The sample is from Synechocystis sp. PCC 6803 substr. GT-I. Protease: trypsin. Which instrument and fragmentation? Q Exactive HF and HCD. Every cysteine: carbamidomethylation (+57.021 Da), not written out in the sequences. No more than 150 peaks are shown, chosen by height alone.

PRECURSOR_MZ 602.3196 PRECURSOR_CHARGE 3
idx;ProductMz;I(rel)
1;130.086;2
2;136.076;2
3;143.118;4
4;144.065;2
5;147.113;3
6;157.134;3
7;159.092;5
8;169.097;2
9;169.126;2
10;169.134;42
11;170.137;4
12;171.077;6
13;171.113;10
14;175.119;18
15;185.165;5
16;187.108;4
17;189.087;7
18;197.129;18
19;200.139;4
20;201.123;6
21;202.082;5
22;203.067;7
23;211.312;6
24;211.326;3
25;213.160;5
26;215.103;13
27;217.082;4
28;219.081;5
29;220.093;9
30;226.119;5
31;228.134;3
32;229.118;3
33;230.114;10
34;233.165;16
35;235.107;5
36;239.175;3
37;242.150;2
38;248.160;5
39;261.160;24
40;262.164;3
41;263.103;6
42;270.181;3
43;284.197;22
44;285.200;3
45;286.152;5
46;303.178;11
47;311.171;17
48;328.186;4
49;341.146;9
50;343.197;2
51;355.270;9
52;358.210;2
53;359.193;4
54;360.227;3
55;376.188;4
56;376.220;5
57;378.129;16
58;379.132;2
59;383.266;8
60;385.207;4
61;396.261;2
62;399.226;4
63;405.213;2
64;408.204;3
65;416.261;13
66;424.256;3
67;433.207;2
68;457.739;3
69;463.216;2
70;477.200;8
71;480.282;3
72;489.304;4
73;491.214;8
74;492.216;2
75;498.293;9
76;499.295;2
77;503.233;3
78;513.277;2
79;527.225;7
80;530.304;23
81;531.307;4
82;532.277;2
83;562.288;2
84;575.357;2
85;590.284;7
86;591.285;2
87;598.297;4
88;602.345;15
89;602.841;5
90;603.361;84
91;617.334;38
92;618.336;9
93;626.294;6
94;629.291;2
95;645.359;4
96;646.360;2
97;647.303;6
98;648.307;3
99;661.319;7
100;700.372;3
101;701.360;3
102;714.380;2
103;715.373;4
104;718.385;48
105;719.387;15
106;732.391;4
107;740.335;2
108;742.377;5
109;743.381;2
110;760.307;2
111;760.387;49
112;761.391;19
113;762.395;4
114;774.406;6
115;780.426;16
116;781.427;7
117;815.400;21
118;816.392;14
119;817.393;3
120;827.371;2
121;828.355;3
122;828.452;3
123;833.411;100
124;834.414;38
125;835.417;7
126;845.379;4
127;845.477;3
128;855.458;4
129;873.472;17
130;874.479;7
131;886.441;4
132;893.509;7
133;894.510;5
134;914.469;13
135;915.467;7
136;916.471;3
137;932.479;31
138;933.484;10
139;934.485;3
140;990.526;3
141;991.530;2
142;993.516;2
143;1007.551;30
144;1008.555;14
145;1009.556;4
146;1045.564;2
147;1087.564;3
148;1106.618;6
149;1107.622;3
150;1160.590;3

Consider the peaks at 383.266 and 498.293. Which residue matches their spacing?
Spacing 115.027 -> aspartate (D), residue mass 115.027.

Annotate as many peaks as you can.
* 175.119 = y1
* 303.178 = y2
* 416.261 = y3
* 530.304 = y4
* 617.334 = y5
* 718.385 = y6
* 833.411 = y7
* 932.479 = y8
* 1045.564 = y9
* 1160.590 = y10
* 171.113 = b2
* 284.197 = b3
* 383.266 = b4
* 498.293 = b5
* 645.359 = b6
* 760.387 = b7
* 873.472 = b8
* 1087.564 = b10
* 286.152 = y2-NH3
* 513.277 = y4-NH3
* 700.372 = y6-H2O
* 701.360 = y6-NH3
* 815.400 = y7-H2O
* 816.392 = y7-NH3
* 408.204 = y7-H2O(2+)
* 914.469 = y8-H2O
* 457.739 = y8-H2O(2+)
* 480.282 = b5-H2O
* 742.377 = b7-H2O
* 855.458 = b8-H2O
* 143.118 = a2
* 355.270 = a4
* 732.391 = a7
* 845.477 = a8
* 171.077 = int TS-H2O
* 185.165 = int LV-CO
* 187.108 = int VD-CO
* 189.087 = int TS
* 200.139 = int NL-CO
* 201.123 = int DI-CO
* 202.082 = int SN
* 213.160 = int LV
* 215.103 = int VD
* 217.082 = int DT
* 228.134 = int NL
* 229.118 = int DI
* 235.107 = int DF-CO
* 242.150 = int LQ
* 263.103 = int DF
* 270.181 = int GLV
* 328.186 = int LVD
* 376.188 = int FDI
* 378.129 = int DFD
* 385.207 = int GLVD
* 477.200 = int VDFD
* 491.214 = int DFDI
* 285.200 = b3 iso1
* 379.132 = int DFD iso1
* 492.216 = int DFDI iso1
* 499.295 = b5 iso1
* 531.307 = y4 iso1
* 618.336 = y5 iso1
* 646.360 = b6 iso1
* 719.387 = y6 iso1
* 743.381 = b7-H2O iso1
* 761.391 = b7 iso1
* 762.395 = b7 iso2
* 817.393 = y7-NH3 iso1
* 834.414 = y7 iso1
* 835.417 = y7 iso2
* 874.479 = b8 iso1
* 915.467 = y8-H2O iso1
* 916.471 = y8-H2O iso2
* 933.484 = y8 iso1
* 934.485 = y8 iso2

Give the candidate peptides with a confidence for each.
IGLVDFDIVDTSNLQR
Chance of being right: 99%

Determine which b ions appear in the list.
b2, b3, b4, b5, b6, b7, b8 and b10.

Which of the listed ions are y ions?
y1, y2, y3, y4, y5, y6, y7, y8, y9 and y10.

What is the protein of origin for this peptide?
Probable adenylyltransferase/sulfurtransferase MoeZ (moeB, P74344), residues 65 to 80.

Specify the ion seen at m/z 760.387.
It is b7 at m/z 760.387: the first 7 residues (IGLVDFD), charge 1+.